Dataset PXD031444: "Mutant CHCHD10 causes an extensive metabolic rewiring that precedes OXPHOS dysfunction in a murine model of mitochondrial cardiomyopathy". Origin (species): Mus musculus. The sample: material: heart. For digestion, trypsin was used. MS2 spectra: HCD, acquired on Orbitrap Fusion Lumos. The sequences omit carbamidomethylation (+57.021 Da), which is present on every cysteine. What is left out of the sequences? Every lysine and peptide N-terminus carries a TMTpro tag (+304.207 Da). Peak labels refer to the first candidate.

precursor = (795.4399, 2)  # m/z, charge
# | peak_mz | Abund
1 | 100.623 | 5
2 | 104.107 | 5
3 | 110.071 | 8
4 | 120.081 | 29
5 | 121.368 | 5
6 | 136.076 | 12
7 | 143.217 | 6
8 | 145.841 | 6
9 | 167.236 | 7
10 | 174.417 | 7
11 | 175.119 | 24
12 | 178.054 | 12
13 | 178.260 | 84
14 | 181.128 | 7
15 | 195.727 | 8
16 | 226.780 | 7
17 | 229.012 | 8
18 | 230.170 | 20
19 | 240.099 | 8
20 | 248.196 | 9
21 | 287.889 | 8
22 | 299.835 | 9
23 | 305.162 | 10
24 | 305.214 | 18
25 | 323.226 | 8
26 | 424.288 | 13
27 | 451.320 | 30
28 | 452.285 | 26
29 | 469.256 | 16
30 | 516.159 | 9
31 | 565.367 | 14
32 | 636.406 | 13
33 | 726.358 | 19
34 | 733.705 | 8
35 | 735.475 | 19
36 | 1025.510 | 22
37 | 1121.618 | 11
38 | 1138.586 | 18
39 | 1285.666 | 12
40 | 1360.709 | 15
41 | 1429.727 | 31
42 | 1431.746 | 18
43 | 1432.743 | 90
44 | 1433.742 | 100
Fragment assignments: 175.119 is y1 +R | 469.256 is y3 +FF | 726.358 is y5 +QE | 1025.510 is y8 +AVE | 1138.586 is y9 +I | 452.285 is b1 +F | 565.367 is b2 +I | 636.406 is b3 +A | 735.475 is b4 +V | 1121.618 is b7 +EQE | 305.162 is y2-NH3 | 424.288 is a1 | 120.081 is F immonium | 305.214 is cleaved tag
Proposed peptide: FIAVEQEFFR
Assignment confidence: 99%
Other possibilities: none
PTMs: only the fixed ones
Molecular formula: C70[13C]7H113N15[15N]2O19
Calculated monoisotopic mass: 1588.8574 Da
Backbone bonds with an ion: 7 of 9
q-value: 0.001
Protein: Epididymis-specific alpha-mannosidase (Man2b2, O54782)
Location: 72-81
Precursor neutral mass: 1588.865 Da